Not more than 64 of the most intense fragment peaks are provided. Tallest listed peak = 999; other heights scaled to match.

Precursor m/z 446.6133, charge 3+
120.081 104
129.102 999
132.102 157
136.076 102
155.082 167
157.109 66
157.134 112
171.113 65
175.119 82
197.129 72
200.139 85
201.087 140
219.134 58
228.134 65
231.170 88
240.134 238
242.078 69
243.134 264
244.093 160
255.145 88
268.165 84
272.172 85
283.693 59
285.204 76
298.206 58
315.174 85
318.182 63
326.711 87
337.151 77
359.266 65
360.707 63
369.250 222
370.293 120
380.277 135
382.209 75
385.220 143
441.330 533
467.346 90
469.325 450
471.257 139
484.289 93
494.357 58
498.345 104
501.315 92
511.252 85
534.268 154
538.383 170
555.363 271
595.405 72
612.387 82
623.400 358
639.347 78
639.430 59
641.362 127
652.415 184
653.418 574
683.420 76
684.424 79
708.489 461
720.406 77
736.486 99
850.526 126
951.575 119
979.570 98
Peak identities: {"y1": 132.102, "y2": 231.170, "y3": 359.266, "b2": 285.204, "b4": 469.325, "b5^2+": 283.693, "b6": 623.400, "b7": 736.486, "b8": 850.526, "b9": 979.570, "b3-H2O": 380.277, "a3": 370.293, "a4": 441.330, "a6": 595.405, "a7": 708.489, "a9": 951.575}
Rank 1: RKIAPGLNEKVL (very high)
Modified residues: none
Molecular formula: C60H108N18O16
Calculated monoisotopic mass: 1336.8191 Da
Cleavages seen: 9 of 11
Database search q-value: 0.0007
Measured neutral mass: 1336.818 Da
Peptide ends: one end was not made by the enzyme
Order not fixed by the main ion series: R1-K2, I3-A4

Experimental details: The specimen is from Caenorhabditis elegans. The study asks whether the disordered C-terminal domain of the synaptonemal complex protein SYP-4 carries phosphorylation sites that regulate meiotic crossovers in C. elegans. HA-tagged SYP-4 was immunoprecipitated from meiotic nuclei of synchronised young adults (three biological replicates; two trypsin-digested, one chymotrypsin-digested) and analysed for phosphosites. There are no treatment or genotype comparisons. The sample: strain: syp-4::ha(ie29); gfp::cosa-1(meIs8); genotype: HA-tagged SYP-4, GFP-tagged COSA-1; material: meiotic nuclei from germline; time: young adult (48 hours after L1); medium: peptone-enriched nematode growth medium with E. coli OP50; treatment: bait: anti-HA antibody (SYP-4::HA); extract: anti-HA immunoprecipitation, in-gel digestion. The protease here was chymotrypsin.